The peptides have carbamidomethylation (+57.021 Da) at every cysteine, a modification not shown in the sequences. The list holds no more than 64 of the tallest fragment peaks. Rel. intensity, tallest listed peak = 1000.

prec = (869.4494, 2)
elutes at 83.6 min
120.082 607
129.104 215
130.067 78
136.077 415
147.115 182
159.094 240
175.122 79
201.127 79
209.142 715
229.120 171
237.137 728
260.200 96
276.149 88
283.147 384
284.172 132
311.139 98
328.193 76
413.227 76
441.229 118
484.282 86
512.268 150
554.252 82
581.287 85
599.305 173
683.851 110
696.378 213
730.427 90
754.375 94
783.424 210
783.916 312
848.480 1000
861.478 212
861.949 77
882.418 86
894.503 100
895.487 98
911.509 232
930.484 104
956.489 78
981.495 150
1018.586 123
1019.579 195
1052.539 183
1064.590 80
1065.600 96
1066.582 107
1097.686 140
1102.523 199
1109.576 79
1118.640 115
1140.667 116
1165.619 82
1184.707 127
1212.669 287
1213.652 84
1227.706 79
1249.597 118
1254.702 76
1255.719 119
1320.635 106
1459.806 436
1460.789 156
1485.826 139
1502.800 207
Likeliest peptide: SLDIEVDGGVGPDTVHK, low
Neutral mass: 1736.884 Da
Peak labels:
120.082 607 none
129.104 215 y1-H2O
130.067 78 none
136.077 415 none
147.115 182 y1
159.094 240 none
175.122 79 none
201.127 79 b2
209.142 715 none
229.120 171 none
237.137 728 none
260.200 96 none
276.149 88 none
283.147 384 none
284.172 132 y2
311.139 98 none
328.193 76 none
413.227 76 none
441.229 118 none
484.282 86 y4
512.268 150 none
554.252 82 none
581.287 85 none
599.305 173 y5
683.851 110 none
696.378 213 y6
730.427 90 none
754.375 94 b7-H2O
783.424 210 none
783.916 312 none
848.480 1000 none
861.478 212 none
861.949 77 none
882.418 86 none
894.503 100 none
895.487 98 none
911.509 232 none
930.484 104 none
956.489 78 none
981.495 150 none
1018.586 123 none
1019.579 195 none
1052.539 183 none
1064.590 80 none
1065.600 96 none
1066.582 107 none
1097.686 140 none
1102.523 199 none
1109.576 79 none
1118.640 115 none
1140.667 116 none
1165.619 82 none
1184.707 127 none
1212.669 287 none
1213.652 84 none
1227.706 79 none
1249.597 118 none
1254.702 76 none
1255.719 119 none
1320.635 106 none
1459.806 436 none
1460.789 156 none
1485.826 139 none
1502.800 207 none

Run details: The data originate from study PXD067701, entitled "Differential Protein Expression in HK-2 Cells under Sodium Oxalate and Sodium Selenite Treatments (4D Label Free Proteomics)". Organism: Homo sapiens. The sample: strain: HK-2; material: cells. The digesting enzyme was trypsin. Fragmentation by HCD; spectra measured on Q Exactive.